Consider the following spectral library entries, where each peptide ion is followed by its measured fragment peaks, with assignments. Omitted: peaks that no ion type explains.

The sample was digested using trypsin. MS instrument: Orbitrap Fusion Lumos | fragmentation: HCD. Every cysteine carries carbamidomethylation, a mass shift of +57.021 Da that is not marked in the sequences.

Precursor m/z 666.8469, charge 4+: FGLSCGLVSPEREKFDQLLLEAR
(157.096,4.88) <int SP-28>,
(171.112,8.64) <int GL>,
(175.118,9.27) <y(1)>,
(177.101,6.06) <a(2)>,
(185.092,6.49) <int SP>,
(201.122,7.60) <int LS>,
(205.096,27.10) <b(2)>,
(215.138,23.56) <int LE-28>,
(243.133,11.95) <int LE>,
(246.155,24.11) <y(2)>,
(248.069,10.25) <int SC>,
(305.090,18.70) <int SCG>,
(331.142,23.11) <int CGL>,
(387.201,7.09) <b(4)-18>,
(418.172,11.96) <int GLSC>,
(488.280,30.44) <y(4)>,
(601.363,27.86) <y(5)>,
(610.987,9.02) <y(15)^3+>,
(644.017,9.72) <y(16)^3+>,
(700.717,17.37) <y(18)^3+>,
(714.447,14.66) <y(6)>,
(754.058,25.46) <y(19)^3+>,
(783.069,23.71) <y(20)^3+>,
(839.773,8.35) <y(22)^3+>,
(842.503,21.68) <y(7)>,
(872.467,40.14) <y(14)^2+>,
(915.983,100.00) <y(15)^2+>,
(965.517,75.98) <y(16)^2+>,
(1050.569,30.42) <y(18)^2+>,
(1051.069,59.13) <y(18)^2+ M+1>,
(1174.098,17.21) <y(20)^2+>
Reliability: 99%

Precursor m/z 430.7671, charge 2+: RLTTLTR
(112.086,5.72) <imm. R-17>,
(157.108,8.50) <y(1)-18>,
(158.092,12.52) <y(1)-17>,
(175.118,53.22) <y(1)>,
(187.143,1.66) <int LT-28>,
(215.138,3.00) <int LT>,
(242.196,2.56) <a(2)>,
(253.165,5.38) <b(2)-17>,
(259.139,18.06) <y(2)-17>,
(270.191,2.05) <b(2)>,
(276.165,3.83) <y(2)>,
(298.175,3.79) <int LTT-18>,
(316.186,1.59) <int LTT>,
(343.712,2.47) <b(6)^2+>,
(354.212,1.76) <b(3)-17>,
(371.238,3.35) <b(3)>,
(372.222,3.37) <y(3)-17>,
(389.249,4.14) <y(3)>,
(421.762,15.45) <precursor-18^2+>,
(422.254,100.00) <precursor-17^2+>,
(444.291,3.11) <a(4)>,
(454.275,5.04) <b(4)-18>,
(455.259,5.27) <b(4)-17>,
(472.285,23.20) <b(4)>,
(490.296,8.84) <y(4)>,
(557.374,19.77) <a(5)>,
(567.359,2.32) <b(5)-18>,
(568.344,6.25) <b(5)-17>,
(573.333,2.62) <y(5)-18>,
(574.320,1.25) <y(5)-17>,
(585.369,33.04) <b(5)>,
(591.343,36.98) <y(5)>,
(658.421,17.86) <a(6)>,
(668.405,8.49) <b(6)-18>,
(669.396,4.37) <b(6)-17>,
(686.416,20.79) <b(6)>,
(704.426,43.10) <y(6)>
Reliability: 99%